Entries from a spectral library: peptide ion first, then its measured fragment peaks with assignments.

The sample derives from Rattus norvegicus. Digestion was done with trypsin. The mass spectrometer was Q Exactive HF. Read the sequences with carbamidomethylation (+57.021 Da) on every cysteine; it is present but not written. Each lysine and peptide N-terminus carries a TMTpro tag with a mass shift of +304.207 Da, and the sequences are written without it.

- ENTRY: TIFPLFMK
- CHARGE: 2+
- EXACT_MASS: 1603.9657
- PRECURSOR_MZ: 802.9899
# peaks
1604.98 (100) = p; 939.57 (95) = y5; 1447.85 (84); 666.41 (77) = b3; 1443.84 (65);
406.26 (49) = b1; 519.35 (47) = b2; 451.32 (37) = y1; 729.43 (35) = y3; 1086.64 (35) = y6;
582.36 (25) = y2; 876.55 (23) = b5; 230.17 (20); 1023.62 (19) = b6; 638.42 (19) = a3;
305.21 (16) = cleaved tag; 120.08 (13) = F immonium; 779.43 (11); 491.35 (11) = a2; 1199.72 (10) = y7;
784.45 (10); 110.07 (10); 995.63 (9) = a6; 136.08 (9); 1154.66 (9) = b7;
501.34 (9) = b2-H2O; 842.51 (8) = y4; 848.56 (8) = a5; 233.18 (8); 358.21 (7) = int IFP;
782.44 (7); 1300.77 (7); 378.27 (7) = a1; 1375.81 (6); 388.29 (6);
362.24 (6); 323.23 (5); 369.22 (5); 232.18 (5); 388.25 (5)
//
Conf.: confident